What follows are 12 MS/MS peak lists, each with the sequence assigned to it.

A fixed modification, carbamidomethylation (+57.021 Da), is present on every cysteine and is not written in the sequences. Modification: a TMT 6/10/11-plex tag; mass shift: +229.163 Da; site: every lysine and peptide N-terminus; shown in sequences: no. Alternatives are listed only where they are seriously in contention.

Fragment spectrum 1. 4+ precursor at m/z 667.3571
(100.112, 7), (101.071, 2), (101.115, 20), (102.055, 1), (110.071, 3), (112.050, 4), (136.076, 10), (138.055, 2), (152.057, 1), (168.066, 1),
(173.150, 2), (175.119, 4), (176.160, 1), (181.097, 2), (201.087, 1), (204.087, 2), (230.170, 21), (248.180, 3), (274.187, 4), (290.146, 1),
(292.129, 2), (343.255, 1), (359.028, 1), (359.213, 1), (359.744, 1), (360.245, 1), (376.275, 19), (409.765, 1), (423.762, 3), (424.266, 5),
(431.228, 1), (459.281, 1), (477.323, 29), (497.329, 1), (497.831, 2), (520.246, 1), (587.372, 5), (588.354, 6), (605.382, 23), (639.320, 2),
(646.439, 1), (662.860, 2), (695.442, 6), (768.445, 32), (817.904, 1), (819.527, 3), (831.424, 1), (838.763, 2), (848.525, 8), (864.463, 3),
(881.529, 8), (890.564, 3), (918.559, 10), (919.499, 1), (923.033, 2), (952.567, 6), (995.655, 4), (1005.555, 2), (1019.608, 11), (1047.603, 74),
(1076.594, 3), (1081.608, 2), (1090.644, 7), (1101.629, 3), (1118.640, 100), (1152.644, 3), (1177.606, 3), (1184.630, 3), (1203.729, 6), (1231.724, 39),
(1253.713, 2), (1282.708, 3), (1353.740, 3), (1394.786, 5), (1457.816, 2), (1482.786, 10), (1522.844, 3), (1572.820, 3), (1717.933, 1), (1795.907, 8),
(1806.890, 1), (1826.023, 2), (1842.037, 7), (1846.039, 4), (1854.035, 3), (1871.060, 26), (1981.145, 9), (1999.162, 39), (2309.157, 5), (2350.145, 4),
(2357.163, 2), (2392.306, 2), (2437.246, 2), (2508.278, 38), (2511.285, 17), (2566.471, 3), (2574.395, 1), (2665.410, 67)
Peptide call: ESGKATSYAELCSEYRK (prob. 90%)
PTMs: only the fixed ones; Formula: C107[13C]12H191N26[15N]3O37S; Mass error: +0.1 ppm; Backbone bonds with an ion: 8 of 16; Residues whose order the peaks leave open: S2-K4, A5-T6, S7-Y8, L11-E14, Y15-R16
Interpreted peaks: 376.28 (y1), 695.44 (y3), 1184.63 (y7), 817.90 (y11^2+), 1806.89 (y13), 359.21 (b1), 1282.71 (b8), 1353.74 (b9), 1482.79 (b10), 1101.63 (b7-H2O), 662.86 (parent-H2O^4+), 102.06 (Imm-E), 136.08 (Imm-Y), 230.17 (cleaved tag)

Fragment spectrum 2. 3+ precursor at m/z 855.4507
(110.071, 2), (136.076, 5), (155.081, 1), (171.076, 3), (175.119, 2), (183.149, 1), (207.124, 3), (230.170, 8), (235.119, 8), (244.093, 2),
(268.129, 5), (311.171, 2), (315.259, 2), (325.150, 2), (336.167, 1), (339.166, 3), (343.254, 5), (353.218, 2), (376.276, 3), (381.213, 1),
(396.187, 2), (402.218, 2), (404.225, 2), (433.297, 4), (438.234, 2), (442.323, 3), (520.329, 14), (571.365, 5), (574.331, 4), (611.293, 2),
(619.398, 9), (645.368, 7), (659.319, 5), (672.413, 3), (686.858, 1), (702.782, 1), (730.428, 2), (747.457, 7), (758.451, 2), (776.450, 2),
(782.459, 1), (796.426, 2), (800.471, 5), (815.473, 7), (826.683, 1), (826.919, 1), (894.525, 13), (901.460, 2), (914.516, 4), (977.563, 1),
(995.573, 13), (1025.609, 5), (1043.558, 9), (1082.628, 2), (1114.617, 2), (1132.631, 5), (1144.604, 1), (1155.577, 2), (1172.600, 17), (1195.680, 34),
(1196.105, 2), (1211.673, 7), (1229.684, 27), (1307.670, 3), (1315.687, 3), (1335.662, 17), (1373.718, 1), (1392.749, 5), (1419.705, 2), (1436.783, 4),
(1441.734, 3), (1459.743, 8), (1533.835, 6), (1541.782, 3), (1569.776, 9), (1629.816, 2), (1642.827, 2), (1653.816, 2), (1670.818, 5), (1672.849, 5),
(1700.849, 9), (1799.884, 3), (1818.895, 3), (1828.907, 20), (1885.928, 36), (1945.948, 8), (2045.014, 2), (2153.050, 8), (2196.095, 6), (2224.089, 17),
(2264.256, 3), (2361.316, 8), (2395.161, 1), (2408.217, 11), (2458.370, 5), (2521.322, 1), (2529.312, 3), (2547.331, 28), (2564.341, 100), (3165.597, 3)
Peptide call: IVETQNEEYPHTFQVSGK (prob. 99%)
PTMs: only the fixed ones; Formula: C109[13C]8H180N26[15N]2O36; Mass error: -0.8 ppm; Backbone bonds with an ion: 17 of 17; Residues whose order the peaks leave open: none
Interpreted peaks: 376.28 (y1), 433.30 (y2), 520.33 (y3), 619.40 (y4), 747.46 (y5), 894.53 (y6), 995.57 (y7), 1132.63 (y8), 1229.68 (y9), 1392.75 (y10), 343.25 (b1), 442.32 (b2), 571.37 (b3), 672.41 (b4), 800.47 (b5), 914.52 (b6), 1043.56 (b7), 1172.60 (b8), 1335.66 (b9), 1569.78 (b11), 1670.82 (b12), 1945.95 (b14), 2045.01 (b15), 730.43 (y5-NH3), 977.56 (y7-H2O), 1114.62 (y8-H2O), 1211.67 (y9-H2O), 782.46 (b5-H2O), 1155.58 (b8-NH3), 1799.88 (b13-H2O), 315.26 (a1), 1144.60 (a8), 1307.67 (a9), 1541.78 (a11), 1642.83 (a12), 2564.34 (parent), 336.17 (internal PHT), 611.29 (internal PHTFQ), 110.07 (Imm-H), 136.08 (Imm-Y), 230.17 (cleaved tag)

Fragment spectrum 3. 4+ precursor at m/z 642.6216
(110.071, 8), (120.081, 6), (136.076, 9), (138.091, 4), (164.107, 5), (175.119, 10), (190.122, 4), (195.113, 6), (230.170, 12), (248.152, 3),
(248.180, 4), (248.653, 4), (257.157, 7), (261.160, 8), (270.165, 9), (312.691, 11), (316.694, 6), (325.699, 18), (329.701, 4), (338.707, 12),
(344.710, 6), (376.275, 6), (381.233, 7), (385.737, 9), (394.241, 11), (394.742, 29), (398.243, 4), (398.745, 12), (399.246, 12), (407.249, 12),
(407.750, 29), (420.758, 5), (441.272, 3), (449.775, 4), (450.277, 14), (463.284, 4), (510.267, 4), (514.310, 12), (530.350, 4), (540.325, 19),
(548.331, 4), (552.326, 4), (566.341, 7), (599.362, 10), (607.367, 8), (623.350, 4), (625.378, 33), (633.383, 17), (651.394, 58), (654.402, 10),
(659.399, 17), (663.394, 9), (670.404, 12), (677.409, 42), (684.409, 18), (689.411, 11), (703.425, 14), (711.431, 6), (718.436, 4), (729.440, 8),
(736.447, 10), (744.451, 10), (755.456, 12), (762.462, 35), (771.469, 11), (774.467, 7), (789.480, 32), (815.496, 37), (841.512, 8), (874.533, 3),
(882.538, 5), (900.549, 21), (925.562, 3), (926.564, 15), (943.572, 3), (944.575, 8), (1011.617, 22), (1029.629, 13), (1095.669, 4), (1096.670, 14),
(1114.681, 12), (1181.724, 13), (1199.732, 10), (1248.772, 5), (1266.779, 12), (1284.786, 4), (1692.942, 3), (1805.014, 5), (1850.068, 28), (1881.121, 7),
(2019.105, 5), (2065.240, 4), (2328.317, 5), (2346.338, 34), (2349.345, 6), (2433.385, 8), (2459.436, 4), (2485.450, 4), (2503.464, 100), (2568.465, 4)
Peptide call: M[Oxidation]LLDIKTRLEQEIATYR (prob. 90%)
PTMs: oxidation on M1; Formula: C108[13C]8H197N27[15N]2O33S; Mass error: +0.6 ppm; Backbone bonds with an ion: 4 of 16; Residues whose order the peaks leave open: M1-D4, I5-E12, A14-Y16
Interpreted peaks: 175.12 (y1), 510.27 (y4), 623.35 (y5), 1850.07 (y13), 654.40 (b4-CH4SO), 771.47 (b9-NH3^2+), 1881.12 (b12-CH4SO), 2065.24 (b14-CH4SO), 136.08 (Imm-Y), 230.17 (cleaved tag)

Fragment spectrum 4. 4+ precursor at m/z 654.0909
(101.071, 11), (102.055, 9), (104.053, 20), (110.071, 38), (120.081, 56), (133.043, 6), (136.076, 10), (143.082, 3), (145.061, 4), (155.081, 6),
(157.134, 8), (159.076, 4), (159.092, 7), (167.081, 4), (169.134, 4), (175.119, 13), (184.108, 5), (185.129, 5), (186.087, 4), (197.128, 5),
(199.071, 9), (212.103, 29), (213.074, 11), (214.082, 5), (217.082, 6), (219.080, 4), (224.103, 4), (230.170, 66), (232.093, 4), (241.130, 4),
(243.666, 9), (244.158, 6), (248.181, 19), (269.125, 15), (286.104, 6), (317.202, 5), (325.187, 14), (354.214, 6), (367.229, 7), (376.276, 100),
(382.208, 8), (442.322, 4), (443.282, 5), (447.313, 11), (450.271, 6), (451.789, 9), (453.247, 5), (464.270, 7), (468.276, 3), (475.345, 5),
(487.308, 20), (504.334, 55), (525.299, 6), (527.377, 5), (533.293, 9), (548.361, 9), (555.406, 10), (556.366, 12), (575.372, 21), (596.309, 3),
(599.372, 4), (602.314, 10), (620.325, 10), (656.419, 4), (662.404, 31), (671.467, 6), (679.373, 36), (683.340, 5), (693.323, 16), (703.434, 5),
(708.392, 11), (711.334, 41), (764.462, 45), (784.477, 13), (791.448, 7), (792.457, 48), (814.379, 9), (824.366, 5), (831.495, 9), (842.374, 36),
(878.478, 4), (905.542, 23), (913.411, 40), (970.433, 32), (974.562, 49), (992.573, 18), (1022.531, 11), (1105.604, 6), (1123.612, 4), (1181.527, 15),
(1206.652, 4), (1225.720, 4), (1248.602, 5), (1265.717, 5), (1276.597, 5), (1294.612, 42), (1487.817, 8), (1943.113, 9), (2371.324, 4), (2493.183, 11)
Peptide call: SFCSMAGPNLIAIGSSESAQK (prob. 99%)
PTMs: only the fixed ones; Formula: C106[13C]8H187N27[15N]2O36S2; Mass error: +0.0 ppm; Backbone bonds with an ion: 16 of 20; Residues whose order the peaks leave open: C3-S4, P8-N9, A12-I13, G14-S15
Interpreted peaks: 376.28 (y1), 504.33 (y2), 575.37 (y3), 662.40 (y4), 791.45 (y5), 878.48 (y6), 1022.53 (y8), 1206.65 (y10), 317.20 (b1), 464.27 (b2), 711.33 (b4), 842.37 (b5), 913.41 (b6), 970.43 (b7), 1181.53 (b9), 1294.61 (b10), 487.31 (y2-NH3), 244.16 (y2-NH3^2+), 693.32 (b4-H2O), 824.37 (b5-H2O), 1276.60 (b10-H2O), 596.31 (a3), 683.34 (a4), 814.38 (a5), 145.06 (internal GS), 155.08 (internal GP), 157.13 (internal IA-CO), 159.08 (internal SA), 184.11 (internal PN-CO), 185.13 (internal IA), 199.07 (internal SE-H2O), 212.10 (internal PN), 214.08 (internal GSS-H2O), 217.08 (internal SE), 219.08 (internal SM), 232.09 (internal GSS), 269.13 (internal GPN), 325.19 (internal PNL), 382.21 (internal GPNL), 101.07 (Imm-Q), 102.06 (Imm-E), 104.05 (Imm-M), 120.08 (Imm-F), 133.04 (Imm-C(cam)), 230.17 (cleaved tag)

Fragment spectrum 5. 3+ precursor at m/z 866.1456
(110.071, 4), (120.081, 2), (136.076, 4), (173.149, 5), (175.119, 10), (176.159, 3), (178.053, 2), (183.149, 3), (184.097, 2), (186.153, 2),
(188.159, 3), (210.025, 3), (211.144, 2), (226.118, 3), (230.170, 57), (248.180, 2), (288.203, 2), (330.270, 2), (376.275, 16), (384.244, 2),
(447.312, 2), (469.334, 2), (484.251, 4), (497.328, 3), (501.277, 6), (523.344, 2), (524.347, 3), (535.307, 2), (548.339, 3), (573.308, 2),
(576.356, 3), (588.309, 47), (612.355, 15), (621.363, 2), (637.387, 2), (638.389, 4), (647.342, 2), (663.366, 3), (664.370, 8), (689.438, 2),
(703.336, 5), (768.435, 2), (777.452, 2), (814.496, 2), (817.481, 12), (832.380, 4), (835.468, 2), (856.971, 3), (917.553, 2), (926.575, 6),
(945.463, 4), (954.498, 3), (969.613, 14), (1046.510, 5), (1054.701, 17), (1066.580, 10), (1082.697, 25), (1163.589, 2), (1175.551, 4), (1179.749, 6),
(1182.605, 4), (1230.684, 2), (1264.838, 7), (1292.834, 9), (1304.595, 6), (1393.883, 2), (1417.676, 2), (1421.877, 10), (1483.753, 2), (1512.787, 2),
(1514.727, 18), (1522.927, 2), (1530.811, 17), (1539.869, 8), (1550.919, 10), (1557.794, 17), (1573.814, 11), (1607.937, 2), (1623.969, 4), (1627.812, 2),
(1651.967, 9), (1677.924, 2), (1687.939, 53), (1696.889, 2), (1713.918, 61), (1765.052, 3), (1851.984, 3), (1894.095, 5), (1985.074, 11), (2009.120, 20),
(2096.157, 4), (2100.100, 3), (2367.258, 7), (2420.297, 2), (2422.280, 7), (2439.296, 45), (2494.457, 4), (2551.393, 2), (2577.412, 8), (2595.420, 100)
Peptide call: PGIDKLPIEETLEDSPQTR (prob. 99%)
PTMs: only the fixed ones; Formula: C108[13C]8H192N26[15N]2O38; Mass error: -0.5 ppm; Backbone bonds with an ion: 15 of 18; Residues whose order the peaks leave open: P1-G2, P16-T18
Interpreted peaks: 175.12 (y1), 501.28 (y4), 588.31 (y5), 703.34 (y6), 832.38 (y7), 945.46 (y8), 1046.51 (y9), 1175.55 (y10), 1304.60 (y11), 1417.68 (y12), 1514.73 (y13), 1627.81 (y14), 1985.07 (y15), 2100.10 (y16), 384.24 (b2), 497.33 (b3), 612.36 (b4), 969.61 (b5), 1082.70 (b6), 1179.75 (b7), 1292.83 (b8), 1421.88 (b9), 1550.92 (b10), 1651.97 (b11), 1765.05 (b12), 1894.10 (b13), 2009.12 (b14), 2096.16 (b15), 484.25 (y4-NH3), 817.48 (b11-H2O^2+), 469.33 (a3), 1054.70 (a6), 1264.84 (a8), 1393.88 (a9), 1522.93 (a10), 1623.97 (a11), 230.17 (cleaved tag)

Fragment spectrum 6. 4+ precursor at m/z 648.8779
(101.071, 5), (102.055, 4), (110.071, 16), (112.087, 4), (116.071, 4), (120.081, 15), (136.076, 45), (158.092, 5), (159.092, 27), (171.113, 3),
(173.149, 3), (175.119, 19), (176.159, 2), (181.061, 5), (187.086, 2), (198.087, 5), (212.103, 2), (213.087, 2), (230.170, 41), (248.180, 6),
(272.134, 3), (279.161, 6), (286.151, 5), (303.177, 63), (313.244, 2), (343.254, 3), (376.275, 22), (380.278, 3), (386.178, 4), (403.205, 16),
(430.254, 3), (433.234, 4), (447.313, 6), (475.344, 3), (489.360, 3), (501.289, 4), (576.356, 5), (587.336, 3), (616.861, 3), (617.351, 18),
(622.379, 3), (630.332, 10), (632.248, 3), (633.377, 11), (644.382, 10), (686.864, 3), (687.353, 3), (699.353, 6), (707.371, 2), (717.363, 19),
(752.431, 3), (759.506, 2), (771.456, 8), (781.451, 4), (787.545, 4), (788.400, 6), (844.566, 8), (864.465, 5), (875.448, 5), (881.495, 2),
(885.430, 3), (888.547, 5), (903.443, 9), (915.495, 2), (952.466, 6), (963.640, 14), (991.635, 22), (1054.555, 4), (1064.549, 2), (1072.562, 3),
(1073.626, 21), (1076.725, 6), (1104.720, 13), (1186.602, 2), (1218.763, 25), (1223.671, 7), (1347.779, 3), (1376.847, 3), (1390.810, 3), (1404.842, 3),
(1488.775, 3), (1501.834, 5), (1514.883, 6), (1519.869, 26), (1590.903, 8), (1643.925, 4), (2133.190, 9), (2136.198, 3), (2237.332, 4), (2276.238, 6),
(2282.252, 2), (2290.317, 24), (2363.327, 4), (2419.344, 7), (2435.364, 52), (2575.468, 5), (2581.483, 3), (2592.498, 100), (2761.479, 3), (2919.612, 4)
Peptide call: SKLGFINWDAINKDQR (prob. 98%)
PTMs: only the fixed ones; Formula: C109[13C]12H193N28[15N]3O31; Mass error: +1.3 ppm; Backbone bonds with an ion: 10 of 15; Residues whose order the peaks leave open: S1-L3, I11-D14
Interpreted peaks: 175.12 (y1), 303.18 (y2), 1073.63 (y7), 1488.78 (y10), 787.55 (b3), 844.57 (b4), 991.64 (b5), 1104.72 (b6), 1218.76 (b7), 1404.84 (b8), 1519.87 (b9), 1590.90 (b10), 2290.32 (b14), 158.09 (y1-NH3), 286.15 (y2-NH3), 963.64 (a5), 1076.73 (a6), 1376.85 (a8), 2592.50 (parent), 587.34 (internal NKD), 101.07 (Imm-Q), 112.09 (Imm-R-NH3), 120.08 (Imm-F), 159.09 (Imm-W), 230.17 (cleaved tag)

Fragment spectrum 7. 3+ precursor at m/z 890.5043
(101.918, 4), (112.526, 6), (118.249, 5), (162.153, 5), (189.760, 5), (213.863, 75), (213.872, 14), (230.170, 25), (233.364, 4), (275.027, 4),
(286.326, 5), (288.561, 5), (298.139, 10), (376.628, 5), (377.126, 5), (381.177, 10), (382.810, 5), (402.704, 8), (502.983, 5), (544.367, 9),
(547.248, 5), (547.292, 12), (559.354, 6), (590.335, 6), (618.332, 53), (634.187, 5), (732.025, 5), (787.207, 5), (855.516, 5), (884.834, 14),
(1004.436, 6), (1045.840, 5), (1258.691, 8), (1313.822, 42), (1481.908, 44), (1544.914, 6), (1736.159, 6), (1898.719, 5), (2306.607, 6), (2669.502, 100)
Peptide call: SETAPAETATPAPVEKSPAK (prob. 90%)
PTMs: only the fixed ones; Formula: C109[13C]12H200N25[15N]3O38; Mass error: +0.7 ppm; Backbone bonds with an ion: 6 of 19; Residues whose order the peaks leave open: S1-T3, P5-T10, P11-A12, P13-V14, E15-S17, P18-K20
Interpreted peaks: 544.37 (y3), 559.35 (y6^2+), 1313.82 (y8), 1481.91 (y10), 547.29 (b3), 618.33 (b4), 590.34 (a4), 884.83 (parent-NH3^3+), 2669.50 (parent), 298.14 (internal PAE), 230.17 (cleaved tag)

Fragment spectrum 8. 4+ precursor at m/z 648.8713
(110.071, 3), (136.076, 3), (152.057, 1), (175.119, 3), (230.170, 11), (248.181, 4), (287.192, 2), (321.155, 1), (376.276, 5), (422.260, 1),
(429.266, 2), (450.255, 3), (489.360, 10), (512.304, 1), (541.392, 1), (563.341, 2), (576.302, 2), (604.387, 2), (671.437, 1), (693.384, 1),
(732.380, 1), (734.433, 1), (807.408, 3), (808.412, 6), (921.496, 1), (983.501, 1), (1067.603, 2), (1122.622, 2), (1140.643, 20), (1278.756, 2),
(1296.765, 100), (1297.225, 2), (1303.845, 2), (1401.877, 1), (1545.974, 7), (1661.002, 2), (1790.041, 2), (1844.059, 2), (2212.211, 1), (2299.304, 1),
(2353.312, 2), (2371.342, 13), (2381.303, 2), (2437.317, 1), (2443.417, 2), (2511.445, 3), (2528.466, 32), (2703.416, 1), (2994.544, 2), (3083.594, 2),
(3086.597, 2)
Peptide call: AQM[Oxidation]VQEDLEKTRAELK (prob. 90%)
PTMs: oxidation on M3; Formula: C103[13C]12H197N26[15N]3O35S; Mass error: -0.0 ppm; Backbone bonds with an ion: 8 of 15; Residues whose order the peaks leave open: A1-Q2, V4-Q5, L8-E9, K10-E14
Interpreted peaks: 376.28 (y1), 489.36 (y2), 1303.85 (y7), 1545.97 (y9), 1661.00 (y10), 1790.04 (y11), 429.27 (b2), 576.30 (b3), 512.30 (b3-CH4SO), 983.50 (b7-CH4SO), 230.17 (cleaved tag)

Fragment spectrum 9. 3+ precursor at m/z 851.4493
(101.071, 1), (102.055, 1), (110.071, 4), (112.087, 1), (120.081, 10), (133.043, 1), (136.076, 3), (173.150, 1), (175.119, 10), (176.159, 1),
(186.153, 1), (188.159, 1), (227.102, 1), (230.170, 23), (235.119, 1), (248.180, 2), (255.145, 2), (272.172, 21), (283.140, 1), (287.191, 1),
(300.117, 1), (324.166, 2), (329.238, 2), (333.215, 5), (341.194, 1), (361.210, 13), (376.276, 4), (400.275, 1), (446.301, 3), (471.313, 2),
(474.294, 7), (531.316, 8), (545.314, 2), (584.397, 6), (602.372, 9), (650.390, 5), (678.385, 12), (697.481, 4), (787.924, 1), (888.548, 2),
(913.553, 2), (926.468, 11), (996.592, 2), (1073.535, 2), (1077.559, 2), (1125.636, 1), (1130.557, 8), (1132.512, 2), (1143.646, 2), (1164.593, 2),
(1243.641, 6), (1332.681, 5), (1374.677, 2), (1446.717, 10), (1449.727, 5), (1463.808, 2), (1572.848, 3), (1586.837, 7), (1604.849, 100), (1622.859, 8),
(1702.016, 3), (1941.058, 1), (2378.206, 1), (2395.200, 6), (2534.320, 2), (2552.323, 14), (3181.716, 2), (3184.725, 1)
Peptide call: GLAILSETEFLSCANDASIRR (prob. 90%)
PTMs: only the fixed ones; Formula: C106[13C]4H183N30[15N]O36S; Mass error: -0.3 ppm; Backbone bonds with an ion: 9 of 20; Residues whose order the peaks leave open: S6-E7, T8-E9, F10-D16, A17-R20
Interpreted peaks: 175.12 (y1), 602.37 (y5), 287.19 (b1), 400.28 (b2), 471.31 (b3), 584.40 (b4), 697.48 (b5), 913.55 (b7), 1143.65 (b9), 2378.21 (b20), 1132.51 (y10-NH3), 996.59 (b8-H2O), 1125.64 (b9-H2O), 2552.32 (parent), 102.06 (Imm-E), 112.09 (Imm-R-NH3), 120.08 (Imm-F), 133.04 (Imm-C(cam)), 230.17 (cleaved tag)

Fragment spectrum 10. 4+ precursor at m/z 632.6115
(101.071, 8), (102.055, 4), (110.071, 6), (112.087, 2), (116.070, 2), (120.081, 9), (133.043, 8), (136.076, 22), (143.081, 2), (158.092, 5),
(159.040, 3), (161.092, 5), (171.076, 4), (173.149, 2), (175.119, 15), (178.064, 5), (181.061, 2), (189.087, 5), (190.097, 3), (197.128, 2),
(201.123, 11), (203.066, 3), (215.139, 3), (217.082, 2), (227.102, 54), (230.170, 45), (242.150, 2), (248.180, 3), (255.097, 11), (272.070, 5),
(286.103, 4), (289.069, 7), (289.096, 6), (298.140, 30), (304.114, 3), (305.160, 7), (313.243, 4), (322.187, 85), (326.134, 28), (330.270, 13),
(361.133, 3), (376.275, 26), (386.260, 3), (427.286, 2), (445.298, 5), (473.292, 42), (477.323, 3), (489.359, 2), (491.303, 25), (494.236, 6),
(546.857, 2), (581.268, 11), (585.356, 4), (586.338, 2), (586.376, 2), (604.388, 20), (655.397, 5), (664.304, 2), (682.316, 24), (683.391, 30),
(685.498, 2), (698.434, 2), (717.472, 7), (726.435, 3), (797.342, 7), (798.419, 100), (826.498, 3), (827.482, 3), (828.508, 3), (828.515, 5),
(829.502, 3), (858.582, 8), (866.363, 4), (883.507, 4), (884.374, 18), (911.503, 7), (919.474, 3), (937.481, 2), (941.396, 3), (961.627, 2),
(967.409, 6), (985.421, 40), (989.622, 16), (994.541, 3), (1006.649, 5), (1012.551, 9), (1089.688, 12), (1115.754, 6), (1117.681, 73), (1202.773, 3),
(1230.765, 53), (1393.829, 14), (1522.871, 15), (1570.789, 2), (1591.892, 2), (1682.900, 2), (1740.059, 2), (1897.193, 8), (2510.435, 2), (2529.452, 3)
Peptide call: KVTAMQLYECQLIDK (prob. 98%)
PTMs: only the fixed ones; Formula: C104[13C]12H194N23[15N]3O31S2; Mass error: +0.4 ppm; Backbone bonds with an ion: 11 of 14; Residues whose order the peaks leave open: K1-A4
Interpreted peaks: 376.28 (y1), 491.30 (y2), 604.39 (y3), 717.47 (y4), 858.58 (b4), 989.62 (b5), 1117.68 (b6), 1230.77 (b7), 1393.83 (b8), 1522.87 (b9), 1682.90 (b10), 473.29 (y2-H2O), 586.38 (y3-H2O), 828.51 (y5-NH3), 961.63 (a5), 1089.69 (a6), 1202.77 (a7), 101.07 (Imm-Q), 102.06 (Imm-E), 133.04 (Imm-C(cam)), 136.08 (Imm-Y), 230.17 (cleaved tag)

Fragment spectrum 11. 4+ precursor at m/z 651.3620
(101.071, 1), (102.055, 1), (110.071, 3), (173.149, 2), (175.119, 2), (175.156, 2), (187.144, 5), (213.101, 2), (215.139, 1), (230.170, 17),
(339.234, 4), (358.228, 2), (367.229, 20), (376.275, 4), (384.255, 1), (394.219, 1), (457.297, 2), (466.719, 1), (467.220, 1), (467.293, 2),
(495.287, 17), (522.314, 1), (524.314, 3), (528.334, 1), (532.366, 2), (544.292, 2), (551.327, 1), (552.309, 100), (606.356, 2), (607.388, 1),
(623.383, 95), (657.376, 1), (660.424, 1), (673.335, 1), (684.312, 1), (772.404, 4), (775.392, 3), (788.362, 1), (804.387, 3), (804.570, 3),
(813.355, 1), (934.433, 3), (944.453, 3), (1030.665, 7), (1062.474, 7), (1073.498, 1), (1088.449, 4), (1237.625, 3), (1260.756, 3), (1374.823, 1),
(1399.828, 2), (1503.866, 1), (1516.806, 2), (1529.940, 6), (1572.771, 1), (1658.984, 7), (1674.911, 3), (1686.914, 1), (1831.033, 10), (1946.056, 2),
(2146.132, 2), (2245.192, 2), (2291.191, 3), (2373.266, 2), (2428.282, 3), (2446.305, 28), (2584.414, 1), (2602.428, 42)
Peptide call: GAVAEDGDELRTEPEAKK (prob. 90%)
PTMs: only the fixed ones; Formula: C103[13C]12H191N26[15N]3O38; Mass error: -1.1 ppm; Backbone bonds with an ion: 11 of 17; Residues whose order the peaks leave open: G1-A2, G7-D8, L10-R11, T12-E13, P14-E15, A16-K17
Interpreted peaks: 376.28 (y1), 804.57 (y3), 1030.67 (y5), 1260.76 (y7), 1529.94 (y9), 1658.98 (y10), 1831.03 (y12), 1946.06 (y13), 2146.13 (y15), 2245.19 (y16), 358.23 (b2), 457.30 (b3), 528.33 (b4), 657.38 (b5), 772.40 (b6), 944.45 (b8), 1073.50 (b9), 1572.77 (b13), 1399.83 (y8-NH3), 2602.43 (parent), 102.06 (Imm-E), 230.17 (cleaved tag)

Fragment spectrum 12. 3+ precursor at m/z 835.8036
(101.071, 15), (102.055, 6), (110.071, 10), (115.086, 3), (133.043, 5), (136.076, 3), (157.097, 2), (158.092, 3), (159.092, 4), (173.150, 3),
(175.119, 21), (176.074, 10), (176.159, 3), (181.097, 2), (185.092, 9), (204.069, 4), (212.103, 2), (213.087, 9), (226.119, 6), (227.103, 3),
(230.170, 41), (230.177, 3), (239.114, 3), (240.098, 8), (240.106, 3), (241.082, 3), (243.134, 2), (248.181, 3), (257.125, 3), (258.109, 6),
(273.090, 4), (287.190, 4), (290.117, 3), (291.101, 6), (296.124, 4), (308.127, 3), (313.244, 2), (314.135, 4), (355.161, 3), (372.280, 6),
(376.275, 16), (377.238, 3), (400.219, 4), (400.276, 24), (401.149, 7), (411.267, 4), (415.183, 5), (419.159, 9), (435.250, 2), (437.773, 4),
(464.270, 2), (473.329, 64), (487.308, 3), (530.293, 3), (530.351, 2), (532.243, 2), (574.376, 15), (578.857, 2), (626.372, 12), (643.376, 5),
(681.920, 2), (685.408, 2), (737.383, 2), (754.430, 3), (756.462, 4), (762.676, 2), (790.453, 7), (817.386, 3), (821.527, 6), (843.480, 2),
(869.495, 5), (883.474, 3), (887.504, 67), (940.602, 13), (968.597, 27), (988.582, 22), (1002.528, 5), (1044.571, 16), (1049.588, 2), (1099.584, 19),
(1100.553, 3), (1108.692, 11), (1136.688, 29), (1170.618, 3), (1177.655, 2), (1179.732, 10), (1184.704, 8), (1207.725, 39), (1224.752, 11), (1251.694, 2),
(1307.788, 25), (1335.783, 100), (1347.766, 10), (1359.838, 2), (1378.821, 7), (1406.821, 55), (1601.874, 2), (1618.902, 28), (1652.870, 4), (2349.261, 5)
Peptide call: FSKFPAAQAPDPSETPK (prob. 99%)
PTMs: only the fixed ones; Formula: C107[13C]12H184N23[15N]3O32; Mass error: +0.2 ppm; Backbone bonds with an ion: 14 of 16; Residues whose order the peaks leave open: P5-A6, S13-E14
Interpreted peaks: 376.28 (y1), 473.33 (y2), 574.38 (y3), 790.45 (y5), 887.50 (y6), 1002.53 (y7), 1099.58 (y8), 1170.62 (y9), 377.24 (b1), 464.27 (b2), 821.53 (b3), 411.27 (b3^2+), 968.60 (b4), 1136.69 (b6), 1207.73 (b7), 1335.78 (b8), 1406.82 (b9), 1618.90 (b11), 685.41 (y4-H2O), 869.50 (y6-H2O), 435.25 (y6-H2O^2+), 1601.87 (b11-NH3), 940.60 (a4), 1108.69 (a6), 1179.73 (a7), 1307.79 (a8), 1378.82 (a9), 157.10 (internal PS-CO), 185.09 (internal PS), 213.09 (internal PD), 296.12 (internal PSE-H2O), 314.14 (internal PSE), 415.18 (internal PSET), 101.07 (Imm-Q), 102.06 (Imm-E), 230.17 (cleaved tag)

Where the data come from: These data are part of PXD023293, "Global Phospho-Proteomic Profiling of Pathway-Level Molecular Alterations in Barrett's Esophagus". The sample was prepared from Homo sapiens. Digestion was done with trypsin. Spectra from Q Exactive HF-X. These are deconvoluted peaks, so an ion of higher charge, the precursor included, can appear at its 1+ m/z.